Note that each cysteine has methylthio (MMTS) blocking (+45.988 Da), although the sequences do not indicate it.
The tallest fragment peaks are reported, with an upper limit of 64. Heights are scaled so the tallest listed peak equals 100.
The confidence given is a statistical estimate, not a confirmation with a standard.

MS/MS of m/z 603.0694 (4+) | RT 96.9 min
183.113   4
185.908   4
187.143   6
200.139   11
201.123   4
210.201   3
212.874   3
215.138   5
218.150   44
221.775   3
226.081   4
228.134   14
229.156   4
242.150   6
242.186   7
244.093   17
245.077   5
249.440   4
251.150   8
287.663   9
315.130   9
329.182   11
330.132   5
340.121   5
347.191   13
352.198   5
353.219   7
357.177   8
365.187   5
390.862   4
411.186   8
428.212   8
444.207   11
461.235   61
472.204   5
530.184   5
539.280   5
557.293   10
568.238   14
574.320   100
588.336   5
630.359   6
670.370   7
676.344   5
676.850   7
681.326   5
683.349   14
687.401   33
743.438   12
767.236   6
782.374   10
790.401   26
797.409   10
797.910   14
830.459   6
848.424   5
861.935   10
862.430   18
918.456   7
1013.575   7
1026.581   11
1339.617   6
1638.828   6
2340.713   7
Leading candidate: KLEGELQTLHSDLDE(me)LLNEAK
Posterior probability: 0.85
Modified residues: methylation on E15; Calculated mass: 2408.2435 Da; Share of listed intensity explained: 73%; Bonds covered: 10 of 20; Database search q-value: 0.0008; Species: Diaphorina citri; Precursor neutral mass: 2408.248 Da
Fragment annotation:
m/z 187.143: int. TL-CO
m/z 200.139: y2-H2O
m/z 201.123: y2-NH3
m/z 215.138: int. TL
m/z 218.150: y2
m/z 226.081: int. NE-H2O
m/z 228.134: int. LN
m/z 242.150: int. LQ
m/z 242.186: b2
m/z 244.093: int. NE
m/z 251.150: int. LH
m/z 287.663: y5^2
m/z 315.130: int. NEA
m/z 329.182: y3-H2O
m/z 347.191: y3
m/z 352.198: int. TLH
m/z 353.219: b3-H2O
m/z 357.177: int. LNE
m/z 428.212: int. GELQ
m/z 444.207: y4-NH3
m/z 461.235: y4
m/z 539.280: b5-H2O
m/z 557.293: b5
m/z 574.320: y5
m/z 670.370: b6
m/z 676.344: b12^2
m/z 676.850: b12^2 isotope
m/z 687.401: y6
m/z 790.401: b14^2
m/z 797.409: y14-H2O^2
m/z 797.910: y14-NH3^2
m/z 830.459: y7
m/z 861.935: b15^2
m/z 862.430: b15^2 isotope

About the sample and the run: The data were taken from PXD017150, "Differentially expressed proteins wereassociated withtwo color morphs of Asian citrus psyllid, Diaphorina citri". Biological source: Diaphorina citri. Digestion: trypsin. The instrument used was Q Exactive.